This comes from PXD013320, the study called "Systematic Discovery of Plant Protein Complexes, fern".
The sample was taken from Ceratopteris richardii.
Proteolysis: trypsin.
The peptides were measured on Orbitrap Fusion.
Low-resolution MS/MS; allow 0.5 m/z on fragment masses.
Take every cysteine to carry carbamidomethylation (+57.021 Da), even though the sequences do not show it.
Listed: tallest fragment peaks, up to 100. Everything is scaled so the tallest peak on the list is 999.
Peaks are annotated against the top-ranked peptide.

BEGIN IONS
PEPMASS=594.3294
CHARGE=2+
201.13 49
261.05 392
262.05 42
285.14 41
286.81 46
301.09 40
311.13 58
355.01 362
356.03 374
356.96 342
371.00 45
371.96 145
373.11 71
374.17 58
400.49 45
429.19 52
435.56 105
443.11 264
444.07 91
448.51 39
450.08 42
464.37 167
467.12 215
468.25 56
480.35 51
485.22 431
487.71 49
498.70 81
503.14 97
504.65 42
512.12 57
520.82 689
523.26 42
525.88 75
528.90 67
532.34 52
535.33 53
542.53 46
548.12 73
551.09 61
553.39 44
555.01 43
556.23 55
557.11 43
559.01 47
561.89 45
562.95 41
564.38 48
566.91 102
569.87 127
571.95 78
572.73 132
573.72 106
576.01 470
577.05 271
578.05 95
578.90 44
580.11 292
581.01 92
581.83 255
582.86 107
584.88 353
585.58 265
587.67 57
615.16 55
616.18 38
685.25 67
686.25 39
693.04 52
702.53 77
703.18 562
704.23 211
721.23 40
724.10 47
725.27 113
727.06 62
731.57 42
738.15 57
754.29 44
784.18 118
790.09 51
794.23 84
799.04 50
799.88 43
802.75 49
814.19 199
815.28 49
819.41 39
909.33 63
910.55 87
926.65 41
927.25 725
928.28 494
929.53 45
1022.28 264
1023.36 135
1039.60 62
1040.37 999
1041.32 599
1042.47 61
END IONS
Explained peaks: 261.05 = y(2)+ | 503.14 = y(4)+ | 703.18 = y(6)+ | 485.22 = b(6)+ | 814.19 = b(9)+ | 927.25 = b(10)+ | 1040.37 = b(11)+ | 784.18 = y(7)-H2O+ | 311.13 = b(4)-H2O+ | 467.12 = b(6)-H2O+ | 580.11 = b(7)-H2O+ | 909.33 = b(10)-H2O+ | 1022.28 = b(11)-H2O+ | 301.09 = a(4)+ | 584.88 = precursor-H2O++ | 468.25 = b(6)-H2O+ isotope | 581.01 = b(7)-H2O+ isotope | 704.23 = y(6)+ isotope | 815.28 = b(9)+ isotope | 928.28 = b(10)+ isotope | 1023.36 = b(11)-H2O+ isotope | 1041.32 = b(11)+ isotope
Proposed peptide: TVGAGVISEIIE (prob. 99%)
Chemical formula: C52H90N12O19
Precursor mass error: -0.2 ppm
Intensity explained: 46%
Cleavages seen: 5 of 11
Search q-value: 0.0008
Protein match: Elongation factor Tu (KP509_10G078000, A0A8T2TYX6)
Location: 467-478
Protein's organism: Ceratopteris richardii
Observed mass: 1186.644 Da
Stretches of unproven order: T1-V6, I7-S8